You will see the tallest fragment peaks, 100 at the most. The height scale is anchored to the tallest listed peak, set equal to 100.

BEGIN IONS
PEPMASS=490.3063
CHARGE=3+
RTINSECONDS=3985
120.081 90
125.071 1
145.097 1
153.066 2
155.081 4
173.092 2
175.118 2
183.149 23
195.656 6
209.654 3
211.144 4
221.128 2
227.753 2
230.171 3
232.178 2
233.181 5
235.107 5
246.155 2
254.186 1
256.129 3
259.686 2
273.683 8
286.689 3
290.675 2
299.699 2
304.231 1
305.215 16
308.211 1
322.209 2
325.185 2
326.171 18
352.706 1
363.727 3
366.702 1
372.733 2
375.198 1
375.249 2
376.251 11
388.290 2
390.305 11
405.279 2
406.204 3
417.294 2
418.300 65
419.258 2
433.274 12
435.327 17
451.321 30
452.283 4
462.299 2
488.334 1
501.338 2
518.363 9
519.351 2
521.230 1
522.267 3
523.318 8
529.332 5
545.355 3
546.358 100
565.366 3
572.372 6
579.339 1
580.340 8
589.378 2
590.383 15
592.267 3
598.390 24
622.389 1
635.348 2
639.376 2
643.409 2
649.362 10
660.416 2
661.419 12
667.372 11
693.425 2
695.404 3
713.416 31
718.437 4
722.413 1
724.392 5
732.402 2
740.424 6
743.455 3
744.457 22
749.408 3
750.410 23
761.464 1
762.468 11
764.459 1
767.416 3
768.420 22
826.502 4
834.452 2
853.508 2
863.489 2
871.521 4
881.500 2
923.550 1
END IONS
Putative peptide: (tmtpro)-LQPLDFK(tmtpro)
Match confidence: very strong
Chemical formula: C57[13C]14H115N11[15N]4O17
Monoisotopic mass: 1467.8946 Da
Intensity explained: 56%
Neutral mass: 1467.897 Da
Order not shown by the fragments: none
Identified fragments: 451.321 is y1 | 598.390 is y2 | 299.699 is y2++ | 713.416 is y3 | 826.502 is y4 | 923.550 is y5 | 418.300 is b1 | 546.358 is b2 | 643.409 is b3 | 871.521 is b5 | 695.404 is y3-H2O | 529.332 is b2-NH3 | 853.508 is b5-H2O | 390.305 is a1 | 518.363 is a2 | 183.149 is internal PL-CO | 211.144 is internal PL | 326.171 is internal PLD | 120.081 is imm(F) | 305.215 is cleaved tag
Looks chimeric with: (tmtpro)-LTAEDLFEAR (3+), giving 175.118 is y1 | 246.155 is y2 | 375.198 is y3 | 519.351 is b2 | 522.267 is y4 | 590.383 is b3 | 635.348 is y5 | 834.452 is b5

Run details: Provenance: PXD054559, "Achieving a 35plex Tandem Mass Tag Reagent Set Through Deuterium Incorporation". The sample material stems from Homo sapiens. Sample details: material: cells. Protease for the digest: trypsin. Ion dissociation was performed by HCD.